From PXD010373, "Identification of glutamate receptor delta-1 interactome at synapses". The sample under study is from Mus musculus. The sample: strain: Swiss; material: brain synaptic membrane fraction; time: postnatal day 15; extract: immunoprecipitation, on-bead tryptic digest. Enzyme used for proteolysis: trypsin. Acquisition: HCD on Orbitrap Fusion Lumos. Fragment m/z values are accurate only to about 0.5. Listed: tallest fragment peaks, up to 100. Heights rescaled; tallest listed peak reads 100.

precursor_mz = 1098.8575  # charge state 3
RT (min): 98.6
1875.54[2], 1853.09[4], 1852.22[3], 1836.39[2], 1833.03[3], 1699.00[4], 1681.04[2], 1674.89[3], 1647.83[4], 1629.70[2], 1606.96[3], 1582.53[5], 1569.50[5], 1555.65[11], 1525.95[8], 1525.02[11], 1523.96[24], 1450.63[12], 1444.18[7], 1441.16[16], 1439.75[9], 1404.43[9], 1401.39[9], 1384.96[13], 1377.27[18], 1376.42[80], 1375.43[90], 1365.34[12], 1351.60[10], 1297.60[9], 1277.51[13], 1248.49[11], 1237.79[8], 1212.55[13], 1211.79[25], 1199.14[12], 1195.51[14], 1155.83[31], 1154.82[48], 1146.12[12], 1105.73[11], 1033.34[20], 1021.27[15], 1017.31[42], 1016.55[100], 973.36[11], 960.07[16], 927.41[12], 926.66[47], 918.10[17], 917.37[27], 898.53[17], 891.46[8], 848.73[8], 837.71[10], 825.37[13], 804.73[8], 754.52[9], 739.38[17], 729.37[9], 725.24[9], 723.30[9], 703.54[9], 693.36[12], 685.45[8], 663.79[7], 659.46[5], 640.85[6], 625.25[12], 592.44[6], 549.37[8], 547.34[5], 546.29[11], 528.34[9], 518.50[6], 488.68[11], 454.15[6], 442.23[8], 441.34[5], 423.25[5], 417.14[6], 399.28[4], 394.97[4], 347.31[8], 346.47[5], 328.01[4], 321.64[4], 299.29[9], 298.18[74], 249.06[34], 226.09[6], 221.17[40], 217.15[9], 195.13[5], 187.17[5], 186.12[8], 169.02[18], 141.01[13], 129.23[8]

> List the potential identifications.
TFPAEPVMNPFPDPFTTGPQFPADFRENK (confidence 99%)

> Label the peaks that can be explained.
- y5, 693.36
- y5(2+), 347.31
- y8(2+), 488.68
- y12(2+), 703.54
- y14(2+), 804.73
- y16(2+), 926.66
- y20(2+), 1154.82
- y21(2+), 1211.79
- y22(2+), 1277.51
- y25(2+), 1439.75
- y27(2+), 1523.96
- y27(3+), 1016.55
- b2, 249.06
- b4, 417.14
- y1-H2O, 129.23
- b4-H2O, 399.28
- b6-H2O, 625.25
- b26-H2O(2+), 1444.18
- a2, 221.17
- b5-H2O or y4-H2O, 528.34
- y4 or b5, 546.29
- y24(3+) or y16-H2O(2+), 917.37
- y24(2+) or b25(2+), 1375.43

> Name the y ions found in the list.
y5, y8, y12, y14, y16, y20, y21, y22, y25 and y27.

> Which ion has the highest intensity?
m/z 1016.55 corresponds to y27(3+), i.e. the last 27 residues (PAEPVMNPFPDPFTTGPQFPADFRENK), charge 3+.